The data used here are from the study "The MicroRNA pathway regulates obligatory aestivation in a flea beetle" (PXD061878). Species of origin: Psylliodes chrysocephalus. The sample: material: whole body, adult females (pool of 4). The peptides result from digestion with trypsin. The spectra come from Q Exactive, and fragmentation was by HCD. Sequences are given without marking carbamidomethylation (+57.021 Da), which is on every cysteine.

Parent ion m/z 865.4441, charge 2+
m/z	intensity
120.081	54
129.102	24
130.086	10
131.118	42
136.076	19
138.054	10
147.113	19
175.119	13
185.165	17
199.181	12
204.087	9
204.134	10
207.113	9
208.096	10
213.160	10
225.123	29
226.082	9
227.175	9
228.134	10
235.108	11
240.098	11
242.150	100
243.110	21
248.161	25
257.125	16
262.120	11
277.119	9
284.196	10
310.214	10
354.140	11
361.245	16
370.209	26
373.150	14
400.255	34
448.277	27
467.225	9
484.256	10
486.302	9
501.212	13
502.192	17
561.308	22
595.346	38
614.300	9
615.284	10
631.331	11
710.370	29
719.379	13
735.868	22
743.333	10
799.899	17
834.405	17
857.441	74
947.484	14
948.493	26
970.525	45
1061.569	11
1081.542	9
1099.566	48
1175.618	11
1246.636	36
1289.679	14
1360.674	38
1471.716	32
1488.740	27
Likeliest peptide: LQQNFEIFDFSLTK, probability 99%
Molecular formula: C81H120N18O24; Theoretical neutral mass: 1728.8723 Da; Error: +0.8 ppm; Share of listed intensity explained: 64%; Bonds covered: 12 of 13; Source protein: NADP-dependent oxidoreductase domain-containing protein (PSYICH_LOCUS5853, A0A9P0GD85); Measured neutral mass: 1728.874 Da; Residues the ladder does not order: L1-Q2
Peaks accounted for:
120.081	54	immonium F
129.102	24	y1-H2O
130.086	10	y1-NH3
131.118	42	?
136.076	19	?
138.054	10	?
147.113	19	y1
175.119	13	?
185.165	17	?
199.181	12	?
204.087	9	?
204.134	10	?
207.113	9	FS-CO internal
208.096	10	?
213.160	10	?
225.123	29	b2-NH3
226.082	9	?
227.175	9	?
228.134	10	?
235.108	11	FS internal
240.098	11	?
242.150	100	b2
243.110	21	QN internal
248.161	25	y2
257.125	16	QQ internal
262.120	11	NF internal
277.119	9	FE internal
284.196	10	?
310.214	10	?
354.140	11	?
361.245	16	y3
370.209	26	b3
373.150	14	?
400.255	34	?
448.277	27	y4
467.225	9	b4-NH3
484.256	10	b4
486.302	9	?
501.212	13	?
502.192	17	?
561.308	22	?
595.346	38	y5
614.300	9	?
615.284	10	?
631.331	11	?
710.370	29	y6
719.379	13	?
735.868	22	y12-H2O++
743.333	10	b6-NH3
799.899	17	y13-H2O++
834.405	17	?
857.441	74	y7
947.484	14	?
948.493	26	?
970.525	45	y8
1061.569	11	?
1081.542	9	?
1099.566	48	y9
1175.618	11	?
1246.636	36	y10
1289.679	14	?
1360.674	38	y11
1471.716	32	y12-NH3
1488.740	27	y12